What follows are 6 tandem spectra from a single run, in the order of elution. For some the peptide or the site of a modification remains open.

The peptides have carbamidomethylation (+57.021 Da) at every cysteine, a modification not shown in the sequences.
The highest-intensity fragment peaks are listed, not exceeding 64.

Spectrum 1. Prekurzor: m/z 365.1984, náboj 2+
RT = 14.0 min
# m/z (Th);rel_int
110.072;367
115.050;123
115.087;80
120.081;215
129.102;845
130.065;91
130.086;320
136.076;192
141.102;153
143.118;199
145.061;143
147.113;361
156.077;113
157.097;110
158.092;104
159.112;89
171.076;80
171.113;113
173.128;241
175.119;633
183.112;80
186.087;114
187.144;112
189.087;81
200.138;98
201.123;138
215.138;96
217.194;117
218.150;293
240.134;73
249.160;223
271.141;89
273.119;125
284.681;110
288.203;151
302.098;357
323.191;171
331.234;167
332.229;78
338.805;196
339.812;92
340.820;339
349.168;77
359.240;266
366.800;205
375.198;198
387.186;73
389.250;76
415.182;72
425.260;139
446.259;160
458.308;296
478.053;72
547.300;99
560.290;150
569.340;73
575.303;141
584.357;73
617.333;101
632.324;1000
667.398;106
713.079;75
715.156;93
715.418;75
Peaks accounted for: none made
Peptide matches: unidentified
Neutral mass: 728.382 Da

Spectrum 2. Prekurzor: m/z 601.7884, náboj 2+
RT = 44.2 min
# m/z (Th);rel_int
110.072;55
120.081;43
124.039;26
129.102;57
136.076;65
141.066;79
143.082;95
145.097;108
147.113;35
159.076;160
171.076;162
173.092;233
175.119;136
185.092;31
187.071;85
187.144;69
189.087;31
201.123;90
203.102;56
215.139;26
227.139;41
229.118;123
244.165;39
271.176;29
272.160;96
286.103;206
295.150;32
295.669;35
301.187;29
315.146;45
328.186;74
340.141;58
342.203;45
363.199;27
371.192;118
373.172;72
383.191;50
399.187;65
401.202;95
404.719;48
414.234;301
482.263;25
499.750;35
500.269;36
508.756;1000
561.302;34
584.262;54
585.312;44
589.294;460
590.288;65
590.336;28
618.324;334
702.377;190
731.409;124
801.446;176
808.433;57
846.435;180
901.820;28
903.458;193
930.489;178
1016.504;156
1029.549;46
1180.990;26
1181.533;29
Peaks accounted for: none made
Peptide matches: unknown
Neutral mass: 1201.562 Da
Several fragments fit a peptide of similar m/z: TAVEVIPETSR, 2+, precursor 601.32. Ions: b2 173.092, y1 175.119, b3 272.160, y3 363.199, b4 401.202, b5 500.269, y5 589.294, y6 702.377, y7 801.446, y8 930.489

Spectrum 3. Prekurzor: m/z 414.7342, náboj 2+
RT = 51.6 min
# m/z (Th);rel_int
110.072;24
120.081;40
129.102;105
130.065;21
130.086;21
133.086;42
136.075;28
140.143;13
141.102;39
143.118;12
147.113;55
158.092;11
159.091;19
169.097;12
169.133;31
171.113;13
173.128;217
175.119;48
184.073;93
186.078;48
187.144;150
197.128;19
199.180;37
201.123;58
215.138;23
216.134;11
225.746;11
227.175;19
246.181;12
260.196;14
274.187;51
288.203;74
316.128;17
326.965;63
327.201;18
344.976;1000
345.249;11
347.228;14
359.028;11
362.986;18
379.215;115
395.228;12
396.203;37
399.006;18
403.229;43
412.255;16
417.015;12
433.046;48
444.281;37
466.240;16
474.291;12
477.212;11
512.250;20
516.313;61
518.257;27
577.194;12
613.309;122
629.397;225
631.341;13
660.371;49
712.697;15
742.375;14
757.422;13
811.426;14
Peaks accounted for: {"y1": 147.113, "y2": 246.181, "y3": 345.249, "y4": 474.291, "y5": 660.371, "y6": 757.422, "y6++": 379.215, "b2": 169.097, "y1-H2O": 129.102, "y1-NH3": 130.086, "a2": 141.102, "W immonium": 159.091}
Peptide matches:
  APWEVVK (90%)
Taxon: Phaffia rhodozyma
Neutral mass: 827.454 Da

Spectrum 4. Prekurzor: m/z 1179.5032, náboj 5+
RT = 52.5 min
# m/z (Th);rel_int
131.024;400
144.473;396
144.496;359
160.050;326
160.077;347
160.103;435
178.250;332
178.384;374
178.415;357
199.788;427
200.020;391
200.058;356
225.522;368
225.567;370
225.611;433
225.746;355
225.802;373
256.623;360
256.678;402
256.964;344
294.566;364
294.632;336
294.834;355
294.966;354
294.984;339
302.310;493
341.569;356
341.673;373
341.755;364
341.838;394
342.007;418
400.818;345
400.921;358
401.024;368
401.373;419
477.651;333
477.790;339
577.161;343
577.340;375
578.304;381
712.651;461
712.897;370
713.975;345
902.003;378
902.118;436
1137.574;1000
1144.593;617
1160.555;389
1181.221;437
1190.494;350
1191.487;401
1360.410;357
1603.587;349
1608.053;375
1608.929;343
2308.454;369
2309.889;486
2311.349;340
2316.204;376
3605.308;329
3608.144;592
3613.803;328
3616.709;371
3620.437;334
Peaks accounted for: none made
Peptide matches: unidentified
Neutral mass: 5892.480 Da

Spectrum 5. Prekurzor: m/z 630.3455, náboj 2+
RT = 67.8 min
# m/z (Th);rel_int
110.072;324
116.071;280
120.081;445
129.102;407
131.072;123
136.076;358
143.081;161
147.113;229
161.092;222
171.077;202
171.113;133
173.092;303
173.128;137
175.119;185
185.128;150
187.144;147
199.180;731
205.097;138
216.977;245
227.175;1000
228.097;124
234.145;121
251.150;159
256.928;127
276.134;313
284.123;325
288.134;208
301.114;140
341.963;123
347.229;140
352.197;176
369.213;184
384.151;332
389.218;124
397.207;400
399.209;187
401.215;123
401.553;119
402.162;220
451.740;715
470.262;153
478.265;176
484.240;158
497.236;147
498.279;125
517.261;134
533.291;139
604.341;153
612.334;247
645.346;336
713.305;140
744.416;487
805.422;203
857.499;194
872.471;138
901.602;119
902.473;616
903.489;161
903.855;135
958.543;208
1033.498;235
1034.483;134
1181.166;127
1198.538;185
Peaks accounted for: {"y1": 147.113, "y4": 478.265, "y8": 805.422, "y9": 902.473, "y9++": 451.740, "y10++": 517.261, "b2": 227.175, "y1-H2O": 129.102, "a2": 199.180, "int. LMPG": 399.209, "Y immonium": 136.076}
Peptide matches:
  ILMPGGVNPYAK (85%)
Taxon: Phaffia rhodozyma
Neutral mass: 1258.676 Da

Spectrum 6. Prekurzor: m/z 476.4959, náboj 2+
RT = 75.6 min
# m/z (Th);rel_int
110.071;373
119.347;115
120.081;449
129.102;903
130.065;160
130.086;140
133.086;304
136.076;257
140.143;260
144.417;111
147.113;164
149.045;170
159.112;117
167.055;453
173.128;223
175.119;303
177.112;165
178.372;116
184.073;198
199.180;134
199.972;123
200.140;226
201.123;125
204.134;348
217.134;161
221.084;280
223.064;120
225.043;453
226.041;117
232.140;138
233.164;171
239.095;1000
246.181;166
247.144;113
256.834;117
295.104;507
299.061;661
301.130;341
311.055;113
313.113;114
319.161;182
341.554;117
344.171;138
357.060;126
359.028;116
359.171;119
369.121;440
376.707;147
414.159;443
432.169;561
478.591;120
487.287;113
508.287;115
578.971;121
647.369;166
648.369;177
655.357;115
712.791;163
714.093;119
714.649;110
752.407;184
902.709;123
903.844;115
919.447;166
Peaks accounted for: none made
Peptide matches: no reliable match
Neutral mass: 950.977 Da

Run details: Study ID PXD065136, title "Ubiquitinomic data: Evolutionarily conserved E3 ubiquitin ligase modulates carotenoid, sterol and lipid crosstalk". The sample was obtained from Phaffia rhodozyma. Recorded for this sample: strain: CBS 6938; material: cells; time: 12 h culture; extract: K-ε-GG ubiquitin remnant peptide enrichment. For digestion, trypsin was used. MS2 spectra: HCD, acquired on Q Exactive HF-X.